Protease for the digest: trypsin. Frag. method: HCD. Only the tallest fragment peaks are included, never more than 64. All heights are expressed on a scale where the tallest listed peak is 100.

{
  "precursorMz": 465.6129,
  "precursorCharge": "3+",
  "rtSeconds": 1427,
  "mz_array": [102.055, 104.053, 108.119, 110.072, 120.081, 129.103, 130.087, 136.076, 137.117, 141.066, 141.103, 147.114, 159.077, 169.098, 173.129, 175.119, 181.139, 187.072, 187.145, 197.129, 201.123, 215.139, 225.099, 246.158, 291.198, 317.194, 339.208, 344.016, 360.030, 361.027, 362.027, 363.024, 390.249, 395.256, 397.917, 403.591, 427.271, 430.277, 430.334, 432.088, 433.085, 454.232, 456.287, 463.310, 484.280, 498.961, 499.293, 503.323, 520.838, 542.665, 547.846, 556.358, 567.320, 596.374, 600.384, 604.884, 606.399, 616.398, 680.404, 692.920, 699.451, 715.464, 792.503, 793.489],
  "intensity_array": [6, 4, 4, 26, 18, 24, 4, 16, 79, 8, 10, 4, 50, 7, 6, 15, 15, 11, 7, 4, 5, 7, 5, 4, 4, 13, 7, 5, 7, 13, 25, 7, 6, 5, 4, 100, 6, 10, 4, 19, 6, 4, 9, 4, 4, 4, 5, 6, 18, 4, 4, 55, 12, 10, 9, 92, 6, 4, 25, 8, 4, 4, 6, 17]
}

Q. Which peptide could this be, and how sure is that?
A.
  DAPAGRKVGLIAAR (confidence 99%)

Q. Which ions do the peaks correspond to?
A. 403.591: y12^3 | 604.884: y12^2 | 556.358: y11^2 | 159.077: a2 | 520.838: y10^2 | 175.119: y1 | 317.194: y3 | 187.072: b2 | 596.374: y12-NH3^2 | 430.277: y4 | 600.384: y6 | 427.271: y13^3 | 246.158: y2 | 699.451: y7 | 547.846: y11-NH3^2